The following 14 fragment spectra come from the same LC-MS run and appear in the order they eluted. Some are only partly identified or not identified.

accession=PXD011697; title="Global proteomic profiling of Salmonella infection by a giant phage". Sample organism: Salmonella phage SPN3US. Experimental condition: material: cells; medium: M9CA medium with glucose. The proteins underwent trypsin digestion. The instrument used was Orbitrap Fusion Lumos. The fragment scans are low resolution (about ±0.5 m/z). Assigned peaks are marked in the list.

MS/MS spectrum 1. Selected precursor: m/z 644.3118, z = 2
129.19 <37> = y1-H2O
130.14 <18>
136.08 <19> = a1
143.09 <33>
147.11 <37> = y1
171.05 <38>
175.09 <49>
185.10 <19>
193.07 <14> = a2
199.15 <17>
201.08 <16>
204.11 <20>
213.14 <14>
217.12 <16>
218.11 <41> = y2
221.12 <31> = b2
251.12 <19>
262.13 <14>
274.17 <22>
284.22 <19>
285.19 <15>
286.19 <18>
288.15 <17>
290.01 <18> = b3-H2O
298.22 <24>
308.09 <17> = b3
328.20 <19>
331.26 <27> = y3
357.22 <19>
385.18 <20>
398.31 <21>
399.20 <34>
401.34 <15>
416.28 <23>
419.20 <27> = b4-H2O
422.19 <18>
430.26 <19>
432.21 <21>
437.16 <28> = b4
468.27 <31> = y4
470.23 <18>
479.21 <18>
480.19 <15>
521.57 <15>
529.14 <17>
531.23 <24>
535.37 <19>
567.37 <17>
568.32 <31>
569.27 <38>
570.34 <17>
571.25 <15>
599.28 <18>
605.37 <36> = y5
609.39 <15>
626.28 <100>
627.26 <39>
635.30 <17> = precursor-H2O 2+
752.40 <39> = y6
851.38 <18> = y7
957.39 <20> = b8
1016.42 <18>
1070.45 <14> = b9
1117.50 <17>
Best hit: M[Dioxidation]GSEVFHHLAK - highly likely, 90%
Precursor error: +1.0 ppm | Explained intensity: 31%

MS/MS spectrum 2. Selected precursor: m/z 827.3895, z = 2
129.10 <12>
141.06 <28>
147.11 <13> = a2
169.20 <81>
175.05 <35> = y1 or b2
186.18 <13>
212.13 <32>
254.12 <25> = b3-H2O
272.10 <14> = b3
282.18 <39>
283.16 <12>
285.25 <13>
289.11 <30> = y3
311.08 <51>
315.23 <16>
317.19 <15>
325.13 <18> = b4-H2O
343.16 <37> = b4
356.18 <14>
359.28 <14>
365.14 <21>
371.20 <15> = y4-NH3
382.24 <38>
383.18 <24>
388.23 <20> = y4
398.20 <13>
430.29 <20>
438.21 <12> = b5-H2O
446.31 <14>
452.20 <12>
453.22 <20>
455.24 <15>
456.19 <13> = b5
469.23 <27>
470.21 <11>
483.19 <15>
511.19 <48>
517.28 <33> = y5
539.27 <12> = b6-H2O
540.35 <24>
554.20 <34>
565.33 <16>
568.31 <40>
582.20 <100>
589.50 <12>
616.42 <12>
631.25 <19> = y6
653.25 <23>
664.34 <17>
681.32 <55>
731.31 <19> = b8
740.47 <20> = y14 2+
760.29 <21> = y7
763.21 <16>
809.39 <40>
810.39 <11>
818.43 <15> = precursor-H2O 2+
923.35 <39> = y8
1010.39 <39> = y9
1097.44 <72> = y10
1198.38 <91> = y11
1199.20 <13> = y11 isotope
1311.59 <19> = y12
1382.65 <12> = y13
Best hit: SSPALTSSYQ[Deamidated]NEVGGR - highly likely, 85%; else SSPALTSSYQN[Deamidated]EVGGR - less likely, 15%
Precursor error: +0.2 ppm | Explained intensity: 39% | Source protein: Putative tail sheath protein (SPN3US_0256, G5DEZ9) | Species: Salmonella phage

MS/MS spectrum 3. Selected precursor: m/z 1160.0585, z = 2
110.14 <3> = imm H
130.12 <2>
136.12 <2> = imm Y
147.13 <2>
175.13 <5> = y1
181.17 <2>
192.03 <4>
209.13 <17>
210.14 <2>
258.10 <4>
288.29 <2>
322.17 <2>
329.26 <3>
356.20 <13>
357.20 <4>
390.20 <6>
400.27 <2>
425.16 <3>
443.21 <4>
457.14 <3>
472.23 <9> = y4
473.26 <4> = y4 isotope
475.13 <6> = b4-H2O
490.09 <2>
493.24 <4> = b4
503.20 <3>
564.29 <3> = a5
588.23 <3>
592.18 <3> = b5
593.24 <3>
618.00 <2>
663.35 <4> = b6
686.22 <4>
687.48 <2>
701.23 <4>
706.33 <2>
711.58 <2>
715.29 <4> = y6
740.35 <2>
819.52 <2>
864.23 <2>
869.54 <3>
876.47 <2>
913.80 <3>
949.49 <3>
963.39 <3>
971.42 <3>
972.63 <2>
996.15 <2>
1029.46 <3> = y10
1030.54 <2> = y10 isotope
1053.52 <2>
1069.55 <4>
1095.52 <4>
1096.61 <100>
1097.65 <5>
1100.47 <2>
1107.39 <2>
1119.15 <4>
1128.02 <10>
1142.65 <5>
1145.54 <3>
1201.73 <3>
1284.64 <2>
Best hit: EYEAVAIGHM[Oxidation]TAGGTVNEPISR via the M+1 peak - almost certain, 99%
Explained intensity: 16%

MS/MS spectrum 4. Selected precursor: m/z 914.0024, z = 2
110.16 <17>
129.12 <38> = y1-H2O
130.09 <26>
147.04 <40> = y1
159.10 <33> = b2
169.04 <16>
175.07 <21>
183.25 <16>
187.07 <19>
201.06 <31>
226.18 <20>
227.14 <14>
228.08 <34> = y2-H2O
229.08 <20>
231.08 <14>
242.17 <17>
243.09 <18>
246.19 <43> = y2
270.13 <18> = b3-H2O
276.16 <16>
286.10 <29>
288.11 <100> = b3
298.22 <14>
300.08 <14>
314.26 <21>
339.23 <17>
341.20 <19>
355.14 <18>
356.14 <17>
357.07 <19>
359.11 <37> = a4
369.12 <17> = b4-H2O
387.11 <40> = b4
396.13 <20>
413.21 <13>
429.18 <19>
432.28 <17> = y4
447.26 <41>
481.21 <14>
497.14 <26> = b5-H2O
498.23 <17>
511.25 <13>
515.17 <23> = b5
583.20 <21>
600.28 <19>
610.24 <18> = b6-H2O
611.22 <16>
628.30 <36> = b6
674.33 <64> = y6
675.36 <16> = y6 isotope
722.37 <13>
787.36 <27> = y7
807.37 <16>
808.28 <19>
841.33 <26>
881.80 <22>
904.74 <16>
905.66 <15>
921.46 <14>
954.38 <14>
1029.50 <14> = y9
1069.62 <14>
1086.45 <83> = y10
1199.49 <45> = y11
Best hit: TGEVQLLGNQIGK[Carbamidomethyl]ADVK - more likely than not, 75%

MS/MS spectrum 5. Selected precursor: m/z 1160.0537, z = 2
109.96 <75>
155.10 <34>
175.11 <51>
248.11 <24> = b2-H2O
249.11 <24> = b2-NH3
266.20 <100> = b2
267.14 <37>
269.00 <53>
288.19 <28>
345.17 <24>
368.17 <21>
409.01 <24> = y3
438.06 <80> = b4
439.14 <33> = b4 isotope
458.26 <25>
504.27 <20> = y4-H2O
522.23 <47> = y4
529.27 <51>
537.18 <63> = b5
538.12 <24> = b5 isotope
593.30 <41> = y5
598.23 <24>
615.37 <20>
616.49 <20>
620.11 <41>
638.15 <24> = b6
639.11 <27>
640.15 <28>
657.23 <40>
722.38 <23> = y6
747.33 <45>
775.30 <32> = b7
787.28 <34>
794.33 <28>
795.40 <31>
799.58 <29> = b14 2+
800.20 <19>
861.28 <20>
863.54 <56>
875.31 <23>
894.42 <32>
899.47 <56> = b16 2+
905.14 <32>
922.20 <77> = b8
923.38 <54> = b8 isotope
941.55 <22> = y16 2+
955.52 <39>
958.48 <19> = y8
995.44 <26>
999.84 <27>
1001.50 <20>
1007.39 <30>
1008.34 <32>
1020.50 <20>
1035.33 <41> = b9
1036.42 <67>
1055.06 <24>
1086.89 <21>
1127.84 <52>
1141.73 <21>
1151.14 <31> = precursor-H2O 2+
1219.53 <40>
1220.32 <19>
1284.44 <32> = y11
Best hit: HQGDVTHFLPDNVHQ[Deamidated]ALM[Oxidation]DK - about even, 45%; else HQGDVTHFLPDNVHQALM[Oxidation]DK via the M+1 peak - about even, 40%

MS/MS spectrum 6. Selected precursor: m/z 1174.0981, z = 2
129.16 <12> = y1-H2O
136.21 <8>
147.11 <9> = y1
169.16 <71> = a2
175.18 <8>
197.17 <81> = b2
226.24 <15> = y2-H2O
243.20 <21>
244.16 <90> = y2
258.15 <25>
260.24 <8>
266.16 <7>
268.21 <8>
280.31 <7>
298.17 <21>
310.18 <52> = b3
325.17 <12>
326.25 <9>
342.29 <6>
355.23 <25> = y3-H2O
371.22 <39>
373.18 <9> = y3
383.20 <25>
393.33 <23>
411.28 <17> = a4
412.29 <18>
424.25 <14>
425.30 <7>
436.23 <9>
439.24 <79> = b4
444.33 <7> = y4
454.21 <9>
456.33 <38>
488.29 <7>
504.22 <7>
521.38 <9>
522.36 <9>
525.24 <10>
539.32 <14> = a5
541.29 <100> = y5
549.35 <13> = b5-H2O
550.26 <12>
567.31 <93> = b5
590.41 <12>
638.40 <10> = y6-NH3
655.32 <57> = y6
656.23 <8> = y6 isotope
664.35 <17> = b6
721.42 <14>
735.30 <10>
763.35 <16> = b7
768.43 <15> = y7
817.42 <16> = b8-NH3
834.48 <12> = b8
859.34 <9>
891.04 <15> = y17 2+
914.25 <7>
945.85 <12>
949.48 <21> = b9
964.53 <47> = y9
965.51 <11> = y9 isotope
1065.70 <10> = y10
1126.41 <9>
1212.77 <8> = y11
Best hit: PVLEQPVADGEM[Oxidation]TPVINPAEPK - almost certain, 99%
Precursor error: +1.7 ppm | Explained intensity: 68%

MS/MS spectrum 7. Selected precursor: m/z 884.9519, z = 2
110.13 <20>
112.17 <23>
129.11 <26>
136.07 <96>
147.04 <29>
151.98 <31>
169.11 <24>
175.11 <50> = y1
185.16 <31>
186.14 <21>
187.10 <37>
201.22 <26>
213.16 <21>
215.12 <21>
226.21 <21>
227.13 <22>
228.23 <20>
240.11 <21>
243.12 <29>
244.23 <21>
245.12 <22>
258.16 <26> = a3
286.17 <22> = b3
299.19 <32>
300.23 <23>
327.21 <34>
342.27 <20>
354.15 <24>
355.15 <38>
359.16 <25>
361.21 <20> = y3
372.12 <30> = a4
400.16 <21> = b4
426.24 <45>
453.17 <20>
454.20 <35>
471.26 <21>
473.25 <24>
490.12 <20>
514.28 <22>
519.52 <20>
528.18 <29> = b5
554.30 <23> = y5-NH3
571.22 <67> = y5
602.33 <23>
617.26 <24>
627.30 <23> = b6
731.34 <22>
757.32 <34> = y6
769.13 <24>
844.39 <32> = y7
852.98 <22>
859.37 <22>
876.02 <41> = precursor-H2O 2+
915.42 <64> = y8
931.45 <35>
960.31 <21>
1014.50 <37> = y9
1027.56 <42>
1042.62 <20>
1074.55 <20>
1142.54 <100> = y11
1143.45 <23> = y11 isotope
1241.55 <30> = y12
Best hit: N[Deamidated]GINQVGAVASWPIADR - highly likely, 85%
Precursor error: -0.6 ppm | Explained intensity: 35%

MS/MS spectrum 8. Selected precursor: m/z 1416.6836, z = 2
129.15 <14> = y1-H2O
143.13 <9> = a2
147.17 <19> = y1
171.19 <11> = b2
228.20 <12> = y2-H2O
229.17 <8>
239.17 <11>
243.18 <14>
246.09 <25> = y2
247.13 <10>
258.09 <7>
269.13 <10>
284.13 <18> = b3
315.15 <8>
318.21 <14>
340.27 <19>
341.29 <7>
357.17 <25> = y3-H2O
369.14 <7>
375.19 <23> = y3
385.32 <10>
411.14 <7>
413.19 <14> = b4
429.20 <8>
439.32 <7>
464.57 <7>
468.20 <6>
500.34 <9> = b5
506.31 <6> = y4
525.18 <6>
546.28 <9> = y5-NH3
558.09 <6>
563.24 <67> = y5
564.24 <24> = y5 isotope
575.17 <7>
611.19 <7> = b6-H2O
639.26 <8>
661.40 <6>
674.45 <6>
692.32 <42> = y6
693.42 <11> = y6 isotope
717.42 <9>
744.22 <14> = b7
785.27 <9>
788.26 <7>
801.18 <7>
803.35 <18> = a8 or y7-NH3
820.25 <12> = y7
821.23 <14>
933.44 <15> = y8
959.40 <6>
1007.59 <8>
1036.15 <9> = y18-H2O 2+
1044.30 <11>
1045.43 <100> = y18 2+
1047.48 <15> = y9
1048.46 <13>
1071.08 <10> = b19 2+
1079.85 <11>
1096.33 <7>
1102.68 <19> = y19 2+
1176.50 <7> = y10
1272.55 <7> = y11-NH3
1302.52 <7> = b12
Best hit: AVIESEN[Deamidated]SAERDQLLENLQEGMEVK - highly likely, 90%; else AVIESENSAER[Deamidated]DQLLENLQEGMEVK - less likely, 5%
Precursor error: +1.1 ppm | Explained intensity: 66%

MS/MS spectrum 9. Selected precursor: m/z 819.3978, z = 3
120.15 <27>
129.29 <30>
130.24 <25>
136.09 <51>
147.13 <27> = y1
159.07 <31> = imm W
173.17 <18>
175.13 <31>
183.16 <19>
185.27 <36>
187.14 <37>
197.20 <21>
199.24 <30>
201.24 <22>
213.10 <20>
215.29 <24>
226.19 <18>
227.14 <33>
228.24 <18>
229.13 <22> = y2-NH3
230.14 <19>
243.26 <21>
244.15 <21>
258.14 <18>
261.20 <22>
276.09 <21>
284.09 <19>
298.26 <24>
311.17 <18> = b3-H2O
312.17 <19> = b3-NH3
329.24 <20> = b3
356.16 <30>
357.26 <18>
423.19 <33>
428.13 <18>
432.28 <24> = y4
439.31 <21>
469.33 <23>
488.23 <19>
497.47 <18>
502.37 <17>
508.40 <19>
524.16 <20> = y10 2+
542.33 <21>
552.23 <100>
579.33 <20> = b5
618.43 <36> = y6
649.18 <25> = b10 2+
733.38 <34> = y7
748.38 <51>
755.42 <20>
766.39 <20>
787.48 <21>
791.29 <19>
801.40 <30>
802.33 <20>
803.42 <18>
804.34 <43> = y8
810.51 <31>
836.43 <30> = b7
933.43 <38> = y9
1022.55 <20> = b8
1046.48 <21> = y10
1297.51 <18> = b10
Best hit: NTLLHEQWC[Carbamidomethyl]DLLEAN[Deamidated]SVDAVK - almost certain, 98%
Precursor error: +1.1 ppm | Explained intensity: 28%

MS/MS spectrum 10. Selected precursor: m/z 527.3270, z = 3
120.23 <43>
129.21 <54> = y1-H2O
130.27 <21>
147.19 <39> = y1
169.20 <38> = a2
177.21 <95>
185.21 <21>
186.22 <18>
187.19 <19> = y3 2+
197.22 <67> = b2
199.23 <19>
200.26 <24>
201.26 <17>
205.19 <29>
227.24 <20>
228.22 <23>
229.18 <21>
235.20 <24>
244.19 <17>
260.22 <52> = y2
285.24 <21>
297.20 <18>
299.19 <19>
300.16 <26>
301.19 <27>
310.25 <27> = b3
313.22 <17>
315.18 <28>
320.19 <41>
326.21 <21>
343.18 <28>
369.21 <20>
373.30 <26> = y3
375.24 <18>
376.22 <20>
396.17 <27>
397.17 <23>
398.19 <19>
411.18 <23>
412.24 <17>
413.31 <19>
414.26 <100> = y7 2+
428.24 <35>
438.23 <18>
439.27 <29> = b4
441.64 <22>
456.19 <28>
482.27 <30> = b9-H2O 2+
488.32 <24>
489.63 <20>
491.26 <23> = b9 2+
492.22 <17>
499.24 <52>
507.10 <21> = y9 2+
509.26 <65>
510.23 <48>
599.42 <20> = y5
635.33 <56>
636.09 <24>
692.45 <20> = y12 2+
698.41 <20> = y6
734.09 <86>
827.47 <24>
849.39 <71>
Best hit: [Delta:H(2)C(2)]-LGLEEGKEVLILLK - highly likely, 85%
Precursor error: -0.3 ppm | Explained intensity: 29%

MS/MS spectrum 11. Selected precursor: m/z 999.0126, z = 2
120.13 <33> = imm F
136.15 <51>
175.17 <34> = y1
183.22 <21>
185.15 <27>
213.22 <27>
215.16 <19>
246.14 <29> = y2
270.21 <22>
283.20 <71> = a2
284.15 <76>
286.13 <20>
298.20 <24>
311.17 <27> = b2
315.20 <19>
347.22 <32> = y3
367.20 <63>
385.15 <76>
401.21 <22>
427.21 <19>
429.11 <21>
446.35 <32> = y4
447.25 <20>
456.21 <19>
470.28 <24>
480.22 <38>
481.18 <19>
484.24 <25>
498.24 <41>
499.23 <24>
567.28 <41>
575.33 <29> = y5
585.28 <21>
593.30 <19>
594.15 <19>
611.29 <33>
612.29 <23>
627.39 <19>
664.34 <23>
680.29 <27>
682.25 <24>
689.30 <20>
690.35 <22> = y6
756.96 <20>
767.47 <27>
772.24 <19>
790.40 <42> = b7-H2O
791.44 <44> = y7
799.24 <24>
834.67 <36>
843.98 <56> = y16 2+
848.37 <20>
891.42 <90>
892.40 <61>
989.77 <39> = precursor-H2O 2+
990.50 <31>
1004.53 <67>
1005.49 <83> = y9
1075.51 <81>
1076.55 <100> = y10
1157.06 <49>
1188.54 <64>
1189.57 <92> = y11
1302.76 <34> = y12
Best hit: YFPDATILALTTN[Deamidated]EVTAR - highly likely, 90%
Precursor error: -2.3 ppm | Explained intensity: 34%

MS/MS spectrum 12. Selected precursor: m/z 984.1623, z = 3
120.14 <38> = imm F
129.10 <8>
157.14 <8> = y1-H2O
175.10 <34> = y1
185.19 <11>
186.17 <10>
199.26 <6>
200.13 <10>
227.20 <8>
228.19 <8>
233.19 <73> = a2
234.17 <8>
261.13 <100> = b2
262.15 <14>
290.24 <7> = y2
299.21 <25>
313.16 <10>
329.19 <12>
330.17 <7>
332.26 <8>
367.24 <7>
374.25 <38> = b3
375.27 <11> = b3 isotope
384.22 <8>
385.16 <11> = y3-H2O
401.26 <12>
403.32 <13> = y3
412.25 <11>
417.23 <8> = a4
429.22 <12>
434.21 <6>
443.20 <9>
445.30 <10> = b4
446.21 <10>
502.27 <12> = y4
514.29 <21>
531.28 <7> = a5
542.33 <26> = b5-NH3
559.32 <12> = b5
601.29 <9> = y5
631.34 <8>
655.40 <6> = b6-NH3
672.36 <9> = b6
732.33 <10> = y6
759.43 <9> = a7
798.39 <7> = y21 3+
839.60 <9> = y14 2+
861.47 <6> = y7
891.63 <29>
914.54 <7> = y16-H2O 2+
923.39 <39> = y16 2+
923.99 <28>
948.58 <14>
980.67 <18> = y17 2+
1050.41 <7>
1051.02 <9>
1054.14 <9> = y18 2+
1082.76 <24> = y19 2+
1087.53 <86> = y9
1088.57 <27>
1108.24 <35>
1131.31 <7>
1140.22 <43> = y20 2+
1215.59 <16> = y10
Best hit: FLLANLN[Deamidated]GFNPATDM[Oxidation]VKPEEMVVLDR - highly likely, 85%; else FLLANLNGFN[Deamidated]PATDM[Oxidation]VKPEEMVVLDR - less likely, 5%
Precursor error: +1.2 ppm | Explained intensity: 64%

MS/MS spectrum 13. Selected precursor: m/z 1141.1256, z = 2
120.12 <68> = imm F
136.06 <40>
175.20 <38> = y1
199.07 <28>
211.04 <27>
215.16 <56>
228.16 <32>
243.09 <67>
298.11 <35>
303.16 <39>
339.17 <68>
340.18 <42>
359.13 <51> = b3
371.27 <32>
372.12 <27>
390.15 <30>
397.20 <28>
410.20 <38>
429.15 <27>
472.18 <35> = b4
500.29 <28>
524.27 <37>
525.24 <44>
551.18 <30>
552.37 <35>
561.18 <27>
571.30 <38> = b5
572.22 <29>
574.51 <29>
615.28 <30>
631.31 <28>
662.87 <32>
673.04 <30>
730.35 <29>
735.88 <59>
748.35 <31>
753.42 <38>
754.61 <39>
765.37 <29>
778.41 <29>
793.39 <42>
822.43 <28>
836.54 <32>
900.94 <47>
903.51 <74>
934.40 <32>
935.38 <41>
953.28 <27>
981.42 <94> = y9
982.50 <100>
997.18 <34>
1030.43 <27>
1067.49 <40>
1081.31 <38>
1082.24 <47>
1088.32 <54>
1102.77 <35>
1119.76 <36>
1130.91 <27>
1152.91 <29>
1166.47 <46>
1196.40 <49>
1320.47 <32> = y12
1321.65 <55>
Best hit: MLNIVLFEPEIPPNTGNIIR via the M+1 peak - highly likely, 85%
Explained intensity: 14%

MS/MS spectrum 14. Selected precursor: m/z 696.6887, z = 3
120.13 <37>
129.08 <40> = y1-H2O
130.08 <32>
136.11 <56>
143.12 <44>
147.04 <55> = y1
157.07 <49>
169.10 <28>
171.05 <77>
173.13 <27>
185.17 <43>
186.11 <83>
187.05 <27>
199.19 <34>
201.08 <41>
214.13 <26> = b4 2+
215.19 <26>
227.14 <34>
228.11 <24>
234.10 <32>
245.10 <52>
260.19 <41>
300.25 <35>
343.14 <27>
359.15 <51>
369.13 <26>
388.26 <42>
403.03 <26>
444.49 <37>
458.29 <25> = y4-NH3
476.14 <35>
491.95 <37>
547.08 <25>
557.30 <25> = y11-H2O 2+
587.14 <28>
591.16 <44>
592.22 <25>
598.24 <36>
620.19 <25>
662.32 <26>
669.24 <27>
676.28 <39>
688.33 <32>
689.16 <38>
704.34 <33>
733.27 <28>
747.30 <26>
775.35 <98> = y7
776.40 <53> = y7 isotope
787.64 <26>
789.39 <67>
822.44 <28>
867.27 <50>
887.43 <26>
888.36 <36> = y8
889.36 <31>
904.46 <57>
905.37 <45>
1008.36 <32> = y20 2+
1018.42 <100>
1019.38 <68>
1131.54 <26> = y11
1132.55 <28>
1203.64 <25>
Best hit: ARQAAAQTASGDALDNATLNK via the M+1 peak - about even, 40%; else DNETDKNVLRQALEESVK - less likely, 15%